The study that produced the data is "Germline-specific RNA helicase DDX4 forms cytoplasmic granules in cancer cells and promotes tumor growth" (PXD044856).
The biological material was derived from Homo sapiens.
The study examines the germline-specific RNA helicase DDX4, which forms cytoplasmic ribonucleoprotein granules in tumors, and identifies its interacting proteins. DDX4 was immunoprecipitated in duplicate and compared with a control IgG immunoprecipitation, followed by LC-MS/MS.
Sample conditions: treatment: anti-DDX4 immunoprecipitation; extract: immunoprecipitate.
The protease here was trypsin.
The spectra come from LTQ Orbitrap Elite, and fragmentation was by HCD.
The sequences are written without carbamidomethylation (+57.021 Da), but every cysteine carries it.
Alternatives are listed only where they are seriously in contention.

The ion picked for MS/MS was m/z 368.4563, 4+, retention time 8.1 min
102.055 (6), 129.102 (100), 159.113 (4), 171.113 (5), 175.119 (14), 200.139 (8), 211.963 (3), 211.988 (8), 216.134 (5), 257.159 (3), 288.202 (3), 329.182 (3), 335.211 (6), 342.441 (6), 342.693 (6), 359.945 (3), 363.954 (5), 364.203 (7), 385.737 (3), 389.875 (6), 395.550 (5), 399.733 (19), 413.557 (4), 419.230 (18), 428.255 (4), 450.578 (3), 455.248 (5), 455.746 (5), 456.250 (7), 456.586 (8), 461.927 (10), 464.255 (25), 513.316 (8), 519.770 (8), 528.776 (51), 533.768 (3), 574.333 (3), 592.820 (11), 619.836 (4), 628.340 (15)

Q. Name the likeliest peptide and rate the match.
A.
#1 SKAKEEERPQIR (confidence 99%)

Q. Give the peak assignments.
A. 102.055 = E immonium; 175.119 = y1; 200.139 = internal KA; 216.134 = b2; 257.159 = y4++; 288.202 = y2; 329.182 = internal AKE; 335.211 = y5++; 363.954 = prec-H2O++++; 364.203 = prec-NH3++++; 395.550 = y9+++; 399.733 = y6++; 419.230 = y10+++; 455.248 = y7-H2O++; 455.746 = y7-NH3++; 461.927 = y11+++; 464.255 = y7++; 513.316 = y4; 519.770 = b9-NH3++; 528.776 = y8++; 592.820 = y9++; 628.340 = y10++

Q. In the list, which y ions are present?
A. y1, y2, y4, y5, y6, y7, y8, y9, y10 and y11.

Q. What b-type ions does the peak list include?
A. b2.